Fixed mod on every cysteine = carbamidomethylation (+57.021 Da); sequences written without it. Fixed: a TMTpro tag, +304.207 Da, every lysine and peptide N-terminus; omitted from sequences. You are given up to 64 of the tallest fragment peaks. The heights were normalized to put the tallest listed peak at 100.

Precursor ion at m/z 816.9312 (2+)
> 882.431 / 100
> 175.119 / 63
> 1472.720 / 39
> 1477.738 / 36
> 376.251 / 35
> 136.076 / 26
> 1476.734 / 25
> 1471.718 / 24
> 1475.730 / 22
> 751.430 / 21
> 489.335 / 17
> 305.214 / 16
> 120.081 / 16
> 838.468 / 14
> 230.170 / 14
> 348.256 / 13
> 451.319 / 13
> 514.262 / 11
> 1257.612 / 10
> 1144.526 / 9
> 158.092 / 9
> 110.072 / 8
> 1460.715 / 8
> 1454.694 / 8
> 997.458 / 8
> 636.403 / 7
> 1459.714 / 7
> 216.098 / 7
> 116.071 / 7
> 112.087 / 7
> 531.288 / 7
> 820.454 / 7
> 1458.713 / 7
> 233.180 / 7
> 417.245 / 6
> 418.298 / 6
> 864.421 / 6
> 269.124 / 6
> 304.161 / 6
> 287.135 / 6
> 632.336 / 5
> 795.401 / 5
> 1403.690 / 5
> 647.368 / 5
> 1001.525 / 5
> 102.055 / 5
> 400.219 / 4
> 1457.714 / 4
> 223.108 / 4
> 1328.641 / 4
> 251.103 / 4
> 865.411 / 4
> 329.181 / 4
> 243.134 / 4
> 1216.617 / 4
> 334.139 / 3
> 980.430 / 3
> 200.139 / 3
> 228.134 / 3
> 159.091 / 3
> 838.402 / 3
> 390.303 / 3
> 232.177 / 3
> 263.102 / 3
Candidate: ALFDSYTNLER
Conf.: 99%
Modified residues: only the fixed ones
Molecular formula: C67[13C]7H114N16[15N]2O23
Theoretical neutral mass: 1631.8480 Da
Mass error: -0.1 ppm
Backbone bonds with an ion: 10 of 10
From protein: Abl interactor 2 (ABI2, Q9NYB9)
Species: Homo sapiens
Observed mass: 1631.848 Da
Identified fragments:
882.43	y7
175.12	y1
376.25	b1
136.08	Imm-Y
751.43	b4
489.34	b2
305.21	intact tag
120.08	Imm-F
838.47	b5
348.26	a1
514.26	y4-NH3
1257.61	y10
1144.53	y9
158.09	y1-NH3
997.46	y8
636.40	b3
216.10	internal TN
112.09	Imm-R-NH3
531.29	y4
820.45	b5-H2O
417.25	y3
864.42	y7-H2O
304.16	y2
287.14	y2-NH3
632.34	y5
795.40	y6
1001.53	b6
102.06	Imm-E
400.22	y3-NH3
223.11	internal SY-CO
251.10	internal SY
865.41	y7-NH3
329.18	internal TNL
243.13	internal LE
1216.62	b8
980.43	y8-NH3
200.14	internal NL-CO
228.13	internal NL
263.10	internal FD

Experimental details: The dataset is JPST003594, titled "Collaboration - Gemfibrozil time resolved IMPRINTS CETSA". The sample material stems from Homo sapiens. Digested with trypsin. Note that the data were acquired on Q Exactive with HCD fragmentation.